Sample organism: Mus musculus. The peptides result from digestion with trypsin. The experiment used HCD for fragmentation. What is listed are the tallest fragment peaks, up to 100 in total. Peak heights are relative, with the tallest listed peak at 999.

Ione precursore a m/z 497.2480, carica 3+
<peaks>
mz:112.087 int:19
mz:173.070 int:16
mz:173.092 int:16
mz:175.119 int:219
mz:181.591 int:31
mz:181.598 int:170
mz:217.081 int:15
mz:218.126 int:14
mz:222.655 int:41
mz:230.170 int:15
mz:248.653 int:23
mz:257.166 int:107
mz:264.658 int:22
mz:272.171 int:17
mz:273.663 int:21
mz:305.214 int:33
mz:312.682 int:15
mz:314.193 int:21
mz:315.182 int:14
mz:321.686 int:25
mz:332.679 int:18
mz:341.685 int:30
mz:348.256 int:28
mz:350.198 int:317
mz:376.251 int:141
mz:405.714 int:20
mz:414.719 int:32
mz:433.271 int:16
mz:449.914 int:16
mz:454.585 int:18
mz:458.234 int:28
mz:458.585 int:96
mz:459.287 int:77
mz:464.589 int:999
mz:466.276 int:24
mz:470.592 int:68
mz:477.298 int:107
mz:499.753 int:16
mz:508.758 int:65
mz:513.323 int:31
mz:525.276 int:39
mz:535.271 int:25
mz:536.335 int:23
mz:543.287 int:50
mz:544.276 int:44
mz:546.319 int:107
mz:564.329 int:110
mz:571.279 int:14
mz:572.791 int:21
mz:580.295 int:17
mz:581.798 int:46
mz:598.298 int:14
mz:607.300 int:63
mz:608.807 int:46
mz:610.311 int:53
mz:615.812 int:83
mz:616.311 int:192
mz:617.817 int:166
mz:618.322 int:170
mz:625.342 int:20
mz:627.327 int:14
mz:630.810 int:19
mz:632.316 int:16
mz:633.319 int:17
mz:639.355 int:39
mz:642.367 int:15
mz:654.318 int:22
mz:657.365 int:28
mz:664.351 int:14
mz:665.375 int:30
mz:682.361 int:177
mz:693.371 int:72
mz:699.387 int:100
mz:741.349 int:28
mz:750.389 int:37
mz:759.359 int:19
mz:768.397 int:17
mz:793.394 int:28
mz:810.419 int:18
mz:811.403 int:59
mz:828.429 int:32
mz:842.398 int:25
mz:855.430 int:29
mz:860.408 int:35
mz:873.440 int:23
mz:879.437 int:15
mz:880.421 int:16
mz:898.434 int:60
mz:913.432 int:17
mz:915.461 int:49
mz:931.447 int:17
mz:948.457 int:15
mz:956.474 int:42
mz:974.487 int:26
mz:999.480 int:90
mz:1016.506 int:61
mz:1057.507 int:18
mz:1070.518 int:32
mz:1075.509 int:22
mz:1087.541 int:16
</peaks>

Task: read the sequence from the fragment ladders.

Neutral precursor mass: 1488.722 Da, from m/z 497.2480 at charge 3+.

b ladder as read from the N-terminus, with a proton (1.007) as the base:
b1 376.251: +375.244 = A with the terminal +304.21
b2 477.298: +101.047 = T
b3 564.329: +87.031 = S
b4 693.371: +129.042 = E
b5 750.389: +57.018 = G
b6 879.437: +129.048 = E
From the last b ion to the whole peptide (MH+ - H2O): 592.28 = a gap that this step does not resolve

The steps fix [TMTpro]-ATSEGE<gap 592.28>, where a mass stands for residues that they leave open.

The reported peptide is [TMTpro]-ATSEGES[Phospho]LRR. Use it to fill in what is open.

592.28: S[Phospho]LRR, 592.285 by calculation
Peptide mass: 1488.726 Da (calculated).

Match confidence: 99%
Peak labels: 112.087 imm(R-NH3) | 175.119 y1 | 217.081 int(SE) | 222.655 y3++ | 257.166 y4-H3PO4++ | 305.214 intact tag | 314.193 y2-NH3 | 321.686 y5-H3PO4++ | 348.256 a1 | 350.198 y6-H3PO4++ | 376.251 b1 | 414.719 y7-H3PO4++ | 458.234 y8-H3PO4++ | 459.287 b2-H2O | 464.589 precursor-H3PO4+++ | 477.298 b2 | 508.758 y9-H3PO4++ | 513.323 y4-H3PO4 | 536.335 a3 | 546.319 b3-H2O | 564.329 b3 | 642.367 y5-H3PO4 | 665.375 a4 | 693.371 b4 | 699.387 y6-H3PO4 | 750.389 b5 | 828.429 y7-H3PO4 | 879.437 b6 | 915.461 y8-H3PO4 | 948.457 b7-H3PO4 | 1016.506 y9-H3PO4